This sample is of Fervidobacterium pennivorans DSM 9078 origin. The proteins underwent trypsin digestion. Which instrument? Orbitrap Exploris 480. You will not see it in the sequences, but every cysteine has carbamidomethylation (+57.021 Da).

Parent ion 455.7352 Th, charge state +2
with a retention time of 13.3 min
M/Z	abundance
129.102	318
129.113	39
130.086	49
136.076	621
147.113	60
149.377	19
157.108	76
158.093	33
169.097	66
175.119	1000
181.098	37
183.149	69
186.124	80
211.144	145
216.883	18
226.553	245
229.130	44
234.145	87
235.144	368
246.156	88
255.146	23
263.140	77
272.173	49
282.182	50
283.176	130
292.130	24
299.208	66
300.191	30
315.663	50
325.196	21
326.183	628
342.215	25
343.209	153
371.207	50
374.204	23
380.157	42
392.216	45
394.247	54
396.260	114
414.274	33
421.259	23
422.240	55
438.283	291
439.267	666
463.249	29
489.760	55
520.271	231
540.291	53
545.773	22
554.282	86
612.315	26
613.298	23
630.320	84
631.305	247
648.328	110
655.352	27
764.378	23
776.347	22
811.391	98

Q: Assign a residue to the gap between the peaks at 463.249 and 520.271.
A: The gap amounts to 57.022; the matching residue is glycine (G) at residue mass 57.021.

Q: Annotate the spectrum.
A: y1 at 147.113 | y2 at 234.145 | y4 at 392.216 | y5 at 463.249 | y6 at 520.271 | y7 at 648.328 | y8 at 811.391 | b2 at 263.140 | y1-H2O at 129.102 | y1-NH3 at 130.086 | y4-H2O at 374.204 | y7-H2O at 630.320 | y7-NH3 at 631.305 | y7-H2O++ at 315.663 | a2 at 235.144 | immonium Y at 136.076

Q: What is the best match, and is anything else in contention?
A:
1) VYQGAGTSK (prob. 0.99)

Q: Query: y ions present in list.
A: y1, y2, y4, y5, y6, y7 and y8.

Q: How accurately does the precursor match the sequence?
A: The expected m/z is 455.7351, making the error +0.3 ppm.

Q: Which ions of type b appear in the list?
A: b2.

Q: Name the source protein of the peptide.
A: Amino acid/amide ABC transporter substrate-binding protein, HAAT family (Ferpe_0633, H9UB69), residues 123 to 131.